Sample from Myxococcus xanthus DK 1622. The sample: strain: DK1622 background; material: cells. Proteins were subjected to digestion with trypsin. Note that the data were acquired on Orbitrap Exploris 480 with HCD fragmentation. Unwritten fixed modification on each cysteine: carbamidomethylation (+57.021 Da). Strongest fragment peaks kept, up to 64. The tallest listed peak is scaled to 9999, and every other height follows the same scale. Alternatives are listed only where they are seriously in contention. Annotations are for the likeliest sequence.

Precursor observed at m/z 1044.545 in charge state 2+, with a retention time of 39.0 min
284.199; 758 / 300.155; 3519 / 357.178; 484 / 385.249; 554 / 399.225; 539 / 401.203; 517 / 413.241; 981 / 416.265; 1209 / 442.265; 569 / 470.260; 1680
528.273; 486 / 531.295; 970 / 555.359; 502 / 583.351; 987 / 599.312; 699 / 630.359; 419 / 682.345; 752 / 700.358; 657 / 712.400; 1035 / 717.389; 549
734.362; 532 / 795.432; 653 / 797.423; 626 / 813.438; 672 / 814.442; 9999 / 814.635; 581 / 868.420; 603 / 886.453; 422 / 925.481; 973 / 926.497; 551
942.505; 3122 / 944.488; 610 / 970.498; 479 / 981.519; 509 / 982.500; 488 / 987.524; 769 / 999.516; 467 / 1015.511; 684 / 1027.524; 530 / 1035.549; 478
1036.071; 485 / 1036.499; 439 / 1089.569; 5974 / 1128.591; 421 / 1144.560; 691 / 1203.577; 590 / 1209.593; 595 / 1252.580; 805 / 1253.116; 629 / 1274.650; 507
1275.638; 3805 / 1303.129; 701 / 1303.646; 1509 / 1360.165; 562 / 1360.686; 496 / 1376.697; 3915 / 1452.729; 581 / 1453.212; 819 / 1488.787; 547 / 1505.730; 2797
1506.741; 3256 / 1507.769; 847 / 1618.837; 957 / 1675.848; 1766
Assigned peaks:
ion	m/z
y3 +LQR	416.265
y4 +D	531.295
y5 +V	630.359
y6 +S	717.389
y7 +P	814.442
y8 +Q	942.505
y9 +F	1089.569
y10 +W	1275.638
y11 +T	1376.697
y12 +E	1505.730
y13 +L	1618.837
y14 +G	1675.848
b3 +LAD	300.155
b4 +L	413.241
b5 +G	470.260
b6 +L	583.351
b7 +E	712.400
b8 +T	813.438
b9 +W	999.516
b11 +FQ	1274.650
y6-17	700.358
y7-17	797.423
y8-17	925.481
y15-17(2+)	886.453
b8-18	795.432
b9-18	981.519
b10-18	1128.591
a4	385.249
a5	442.265
parent-18(2+)	1035.549
int. LGL	284.199
int. DLQ	357.178
int. DLGL	399.225
int. GLET	401.203
y12 iso1	1506.741
Hits:
#1 LADLGLETWFQPSVDLQR (prob. 50%)
#2 LADLGLETWFQPSVDIQR (prob. 50%)
The I/L forms fit the peaks equally well.
Observed mass: 2087.075 Da